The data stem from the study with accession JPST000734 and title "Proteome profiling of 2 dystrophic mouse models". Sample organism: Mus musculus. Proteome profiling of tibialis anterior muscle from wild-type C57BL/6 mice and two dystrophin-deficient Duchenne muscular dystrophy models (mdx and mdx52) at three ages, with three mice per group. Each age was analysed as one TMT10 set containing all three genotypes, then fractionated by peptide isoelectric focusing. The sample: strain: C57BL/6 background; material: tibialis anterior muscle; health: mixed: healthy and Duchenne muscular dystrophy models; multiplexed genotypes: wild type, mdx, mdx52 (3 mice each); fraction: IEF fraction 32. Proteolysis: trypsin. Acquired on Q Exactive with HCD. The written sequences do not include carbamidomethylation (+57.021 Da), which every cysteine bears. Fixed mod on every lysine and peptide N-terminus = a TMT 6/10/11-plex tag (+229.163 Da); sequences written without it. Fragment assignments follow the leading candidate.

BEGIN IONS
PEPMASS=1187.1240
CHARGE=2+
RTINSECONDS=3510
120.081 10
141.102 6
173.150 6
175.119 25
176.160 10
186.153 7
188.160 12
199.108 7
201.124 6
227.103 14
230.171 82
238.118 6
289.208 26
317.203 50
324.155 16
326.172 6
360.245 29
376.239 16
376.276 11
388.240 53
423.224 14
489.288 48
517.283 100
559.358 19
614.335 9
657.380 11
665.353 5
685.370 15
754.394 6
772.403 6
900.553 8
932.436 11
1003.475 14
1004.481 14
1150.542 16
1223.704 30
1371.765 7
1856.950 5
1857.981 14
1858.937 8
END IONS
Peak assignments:
175.119	y1
559.358	y5
900.553	y8
1223.704	y11
1856.950	y17
317.203	b1
388.240	b2
517.283	b3
614.335	b4
685.370	b5
772.403	b6
932.436	b7
1003.475	b8
1150.542	b9
754.394	b6-H2O
289.208	a1
360.245	a2
489.288	a3
657.380	a5
199.108	EP-CO internal
201.124	SL internal
227.103	EP internal
324.155	PPE internal
326.172	PEV internal
423.224	PPEV internal
665.353	PPEVLE internal
120.081	immonium F
230.171	cleaved tag
1004.481	b8 iso1
Candidates, best first:
1) SAEPASCAFPPEVLESLALR - secure, 99%
PTMs: only the fixed ones
Theoretical neutral mass: 2372.2249 Da
Error: +3.6 ppm
Matched intensity: 87%
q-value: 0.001
Source protein: Protein KTI12 homolog (Kti12, Q9D1R2)
Protein positions: 193-212
Organism: Mus musculus
Measured neutral mass: 2372.233 Da
Stretches of unproven order: P10-E12, V13-E15, S16-L19